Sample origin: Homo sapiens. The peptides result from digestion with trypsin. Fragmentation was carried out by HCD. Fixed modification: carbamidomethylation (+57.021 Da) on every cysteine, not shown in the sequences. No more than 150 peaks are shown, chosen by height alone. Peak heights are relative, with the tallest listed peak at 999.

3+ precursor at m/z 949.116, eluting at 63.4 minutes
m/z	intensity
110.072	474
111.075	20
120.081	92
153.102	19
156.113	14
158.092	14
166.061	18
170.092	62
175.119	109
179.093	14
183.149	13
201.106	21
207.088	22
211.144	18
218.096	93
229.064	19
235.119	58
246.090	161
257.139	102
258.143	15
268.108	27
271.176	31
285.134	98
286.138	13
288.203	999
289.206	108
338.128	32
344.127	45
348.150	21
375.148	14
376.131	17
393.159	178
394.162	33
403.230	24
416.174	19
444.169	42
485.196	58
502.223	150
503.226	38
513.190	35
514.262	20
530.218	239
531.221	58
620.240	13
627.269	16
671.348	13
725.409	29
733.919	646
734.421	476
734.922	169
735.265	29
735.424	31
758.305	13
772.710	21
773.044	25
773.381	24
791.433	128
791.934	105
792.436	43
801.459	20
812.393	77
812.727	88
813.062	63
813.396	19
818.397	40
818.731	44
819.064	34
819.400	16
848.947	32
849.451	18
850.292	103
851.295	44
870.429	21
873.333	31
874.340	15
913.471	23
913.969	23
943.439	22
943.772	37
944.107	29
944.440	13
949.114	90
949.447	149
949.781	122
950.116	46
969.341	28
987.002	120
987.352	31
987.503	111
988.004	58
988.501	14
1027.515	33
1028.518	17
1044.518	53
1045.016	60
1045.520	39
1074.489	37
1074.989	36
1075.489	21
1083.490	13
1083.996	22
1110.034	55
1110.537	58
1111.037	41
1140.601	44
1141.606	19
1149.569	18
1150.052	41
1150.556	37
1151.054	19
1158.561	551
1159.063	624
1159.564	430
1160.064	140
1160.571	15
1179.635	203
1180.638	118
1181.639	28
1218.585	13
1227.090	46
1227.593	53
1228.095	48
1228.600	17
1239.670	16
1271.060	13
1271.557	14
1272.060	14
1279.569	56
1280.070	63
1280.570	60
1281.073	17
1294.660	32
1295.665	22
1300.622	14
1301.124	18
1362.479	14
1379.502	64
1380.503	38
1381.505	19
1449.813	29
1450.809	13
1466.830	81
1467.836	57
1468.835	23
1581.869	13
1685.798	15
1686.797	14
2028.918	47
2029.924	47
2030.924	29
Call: NMFHPMDFEDDPLVLNEIREDLR
Chance of being right: 99%
Close rivals: none
PTMs: none | Molecular formula: C124H189N33O40S2 | Explained intensity: 85% | Organism: Homo sapiens | Observed mass: 2844.326 Da | Stretches of unproven order: N1-M2, P12-E17, I18-E20
Identified fragments:
288.203 → y2
733.919 → y12²⁺
1159.063 → y19²⁺+i
1158.561 → y19²⁺
734.421 → y12²⁺+i
110.072 → imm(H)
1159.564 → y19²⁺+2i
530.218 → b4
393.159 → b3
734.922 → y12²⁺+2i
246.090 → b2
502.223 → a4
949.447 → precursor³⁺+i
1160.064 → y19²⁺+3i
791.433 → y13²⁺
949.781 → precursor³⁺+2i
987.002 → y16²⁺
987.503 → y16²⁺+i
175.119 → y1
289.206 → y2+i
791.934 → y13²⁺+i
257.139 → int FH-CO
285.134 → int FH
218.096 → a2
120.081 → imm(F)
949.114 → precursor³⁺
1466.830 → y12
1379.502 → b11
1280.070 → b21²⁺+i
1280.570 → b21²⁺+2i
1045.016 → y17²⁺+i
235.119 → int HP
531.221 → b4+i
988.004 → y16²⁺+2i
1110.537 → y18²⁺+i
1467.836 → y12+i
1279.569 → b21²⁺
1110.034 → y18²⁺
1044.518 → y17²⁺
1227.593 → y20²⁺+i
1228.095 → y20²⁺+2i
1227.090 → y20²⁺
950.116 → precursor³⁺+3i
344.127 → int PMD
818.731 → y20³⁺+i
1140.601 → y9-NH3
792.436 → y13²⁺+2i
1150.052 → y19-NH3²⁺
1111.037 → y18²⁺+2i
818.397 → y20³⁺
1045.520 → y17²⁺+2i
1380.503 → b11+i
503.226 → a4+i
943.772 → precursor-NH3³⁺+i
1150.556 → y19-NH3²⁺+i
513.190 → b4-NH3
819.064 → y20³⁺+2i
1027.515 → y8-NH3
394.162 → b3+i
848.947 → y14²⁺
735.424 → y12²⁺+3i
873.333 → b7
271.176 → y2-NH3
1449.813 → y12-NH3
735.265 → int PMDFED
725.409 → y12-NH3²⁺
944.107 → precursor-NH3³⁺+2i
403.230 → y3
913.471 → y15²⁺
913.969 → y15²⁺+i
1468.835 → y12+2i
943.439 → precursor-NH3³⁺
514.262 → y4-H2O
111.075 → imm(H)+i
801.459 → y6
416.174 → int MFH
1151.054 → y19-NH3²⁺+2i
1141.606 → y9-NH3+i
1381.505 → b11+2i
229.064 → b2-NH3
849.451 → y14²⁺+i
211.144 → int PL
1301.124 → y21²⁺+i
1028.518 → y8-NH3+i
1281.073 → b21²⁺+3i
376.131 → b3-NH3
1228.600 → y20²⁺+3i
1239.670 → y10-NH3
627.269 → b5
819.400 → y20³⁺+3i
874.340 → b7+i
258.143 → int FH-CO+i
375.148 → b3-H2O
1362.479 → b11-NH3
158.092 → y1-NH3
988.501 → y16²⁺+3i
1271.557 → b21-NH3²⁺+i
1300.622 → y21²⁺
1272.060 → b21-NH3²⁺+2i
183.149 → int PL-CO
286.138 → int FH+i
1450.809 → y12-NH3+i
620.240 → int PMDFE
1271.060 → b21-NH3²⁺
671.348 → y5-NH3
944.440 → precursor-NH3³⁺+3i
758.305 → b6
1581.869 → y13